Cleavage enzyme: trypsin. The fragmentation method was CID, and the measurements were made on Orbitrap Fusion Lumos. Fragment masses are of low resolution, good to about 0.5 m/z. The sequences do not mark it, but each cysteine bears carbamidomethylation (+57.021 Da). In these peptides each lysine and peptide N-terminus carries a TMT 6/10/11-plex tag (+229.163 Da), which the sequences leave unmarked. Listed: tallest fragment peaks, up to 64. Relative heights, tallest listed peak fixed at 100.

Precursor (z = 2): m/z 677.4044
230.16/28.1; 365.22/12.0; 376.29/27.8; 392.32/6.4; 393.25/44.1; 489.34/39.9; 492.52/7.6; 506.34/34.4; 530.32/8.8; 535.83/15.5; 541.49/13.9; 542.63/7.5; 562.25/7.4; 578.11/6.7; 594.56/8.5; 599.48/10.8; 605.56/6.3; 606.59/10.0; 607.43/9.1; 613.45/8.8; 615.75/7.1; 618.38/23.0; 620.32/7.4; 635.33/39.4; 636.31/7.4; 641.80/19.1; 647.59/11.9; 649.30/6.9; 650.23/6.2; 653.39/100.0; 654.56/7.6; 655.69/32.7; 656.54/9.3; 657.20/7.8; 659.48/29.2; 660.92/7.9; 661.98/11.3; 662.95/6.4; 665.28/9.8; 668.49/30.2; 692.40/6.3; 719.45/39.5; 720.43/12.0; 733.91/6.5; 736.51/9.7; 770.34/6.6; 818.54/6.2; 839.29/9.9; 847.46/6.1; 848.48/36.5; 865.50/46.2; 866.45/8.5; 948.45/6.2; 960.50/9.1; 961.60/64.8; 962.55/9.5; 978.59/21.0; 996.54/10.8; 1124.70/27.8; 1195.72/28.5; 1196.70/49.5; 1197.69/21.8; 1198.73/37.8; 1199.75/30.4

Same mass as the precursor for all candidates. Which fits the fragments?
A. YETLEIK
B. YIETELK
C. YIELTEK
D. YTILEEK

B: YIETELK.

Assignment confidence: very strong
Peak assignments: [(376.29, "y1"), (489.34, "y2"), (618.38, "y3"), (719.45, "y4"), (848.48, "y5"), (961.60, "y6"), (393.25, "b1"), (506.34, "b2"), (635.33, "b3"), (736.51, "b4"), (865.50, "b5"), (978.59, "b6"), (847.46, "b5-H2O"), (960.50, "b6-H2O"), (365.22, "a1"), (668.49, "p-H2O 2+"), (636.31, "b3 iso1"), (720.43, "y4 iso1"), (866.45, "b5 iso1"), (962.55, "y6 iso1")]